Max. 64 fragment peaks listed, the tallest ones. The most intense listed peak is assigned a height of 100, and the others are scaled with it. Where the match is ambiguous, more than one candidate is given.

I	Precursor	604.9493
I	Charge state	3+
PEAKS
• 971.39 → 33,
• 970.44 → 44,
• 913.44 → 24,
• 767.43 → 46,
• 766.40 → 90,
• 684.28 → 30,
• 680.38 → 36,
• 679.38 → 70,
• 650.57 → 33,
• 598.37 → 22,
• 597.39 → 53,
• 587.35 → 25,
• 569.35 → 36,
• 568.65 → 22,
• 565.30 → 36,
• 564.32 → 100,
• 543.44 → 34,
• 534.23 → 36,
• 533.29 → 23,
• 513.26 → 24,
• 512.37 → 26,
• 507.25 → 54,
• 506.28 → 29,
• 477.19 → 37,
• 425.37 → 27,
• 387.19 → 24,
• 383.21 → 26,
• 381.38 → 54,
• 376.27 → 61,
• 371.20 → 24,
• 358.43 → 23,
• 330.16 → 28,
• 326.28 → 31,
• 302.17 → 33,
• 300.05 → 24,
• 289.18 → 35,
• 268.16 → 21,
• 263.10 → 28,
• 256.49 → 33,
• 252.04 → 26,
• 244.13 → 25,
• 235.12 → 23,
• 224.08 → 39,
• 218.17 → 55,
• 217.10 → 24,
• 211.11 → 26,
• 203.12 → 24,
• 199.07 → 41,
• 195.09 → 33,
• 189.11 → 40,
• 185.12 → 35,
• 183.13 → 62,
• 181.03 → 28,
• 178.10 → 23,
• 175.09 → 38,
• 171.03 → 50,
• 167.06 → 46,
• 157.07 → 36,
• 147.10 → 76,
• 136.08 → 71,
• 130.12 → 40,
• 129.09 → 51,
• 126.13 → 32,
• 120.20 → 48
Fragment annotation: 147.10 [y1], 218.17 [y2], 289.18 [y3], 376.27 [y4], 477.19 [y5], 564.32 [y6], 679.38 [y7], 766.40 [y8], 913.44 [y9], 970.44 [y10], 534.23 [y11++], 199.07 [b2], 383.21 [b4], 330.16 [b6++], 129.09 [y1-H2O], 181.03 [b2-H2O], 268.16 [b3-H2O], 171.03 [a2], 120.20 [immonium F], 136.08 [immonium Y], 565.30 [y6 iso1], 680.38 [y7 iso1], 767.43 [y8 iso1], 971.39 [y10 iso1]
Putative IDs:
- (-18.01)-ESSPLYSPGFSDSTSAAK (firm, 99%)
Formula: C79H117N19O30
Intensity explained: 47%
Bond coverage: 14 of 17
From protein: Microtubule-associated protein 1B (Map1b, P14873)
Precursor neutral mass: 1811.826 Da
Order not shown by the fragments: E1-S2, S3-P4, L5-Y6

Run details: Source species: Mus musculus. MS instrument: Orbitrap Fusion Lumos. Fragments were measured at unit resolution, so match them within 0.5 m/z.